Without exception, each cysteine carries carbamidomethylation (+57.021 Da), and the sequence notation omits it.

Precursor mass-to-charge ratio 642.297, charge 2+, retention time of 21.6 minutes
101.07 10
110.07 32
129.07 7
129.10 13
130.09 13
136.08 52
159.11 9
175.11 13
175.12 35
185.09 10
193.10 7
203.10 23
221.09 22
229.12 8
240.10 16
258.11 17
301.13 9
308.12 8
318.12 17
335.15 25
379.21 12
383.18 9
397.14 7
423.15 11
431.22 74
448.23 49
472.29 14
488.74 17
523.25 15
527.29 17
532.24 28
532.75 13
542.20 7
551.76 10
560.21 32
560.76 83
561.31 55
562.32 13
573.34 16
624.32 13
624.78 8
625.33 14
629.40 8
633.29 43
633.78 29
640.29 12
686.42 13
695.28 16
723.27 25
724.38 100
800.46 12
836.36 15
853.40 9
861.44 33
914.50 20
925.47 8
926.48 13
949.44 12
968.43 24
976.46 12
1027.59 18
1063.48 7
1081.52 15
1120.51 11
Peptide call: YGSDHYIICR
Posterior probability: 99%
Molecular formula: C56H82N16O17S
Bond coverage: 9 of 9
Precursor neutral mass: 1282.579 Da
Residues whose order the peaks leave open: none
Fragment matches: 110.07 = imm(H), 136.08 = imm(Y), 175.12 = y1, 193.10 = a2, 221.09 = b2, 301.13 = int HY, 308.12 = b3, 318.12 = y2-NH3, 335.15 = y2, 397.14 = int GSDH, 423.15 = b4, 431.22 = y6++, 448.23 = y3, 488.74 = y7++, 523.25 = y8-H2O++, 542.20 = b5-H2O, 551.76 = y9-H2O++, 560.21 = b5, 560.76 = y9++, 561.31 = y4, 633.29 = parent-H2O++, 633.78 = parent-NH3++, 695.28 = a6, 723.27 = b6, 724.38 = y5, 836.36 = b7, 861.44 = y6, 949.44 = b8, 976.46 = y7, 1120.51 = y9

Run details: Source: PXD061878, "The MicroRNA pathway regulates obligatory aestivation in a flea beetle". Sampled organism(s): Psylliodes chrysocephalus. Digestion protease: trypsin. For these measurements the instrument was Q Exactive and fragmentation was done by HCD.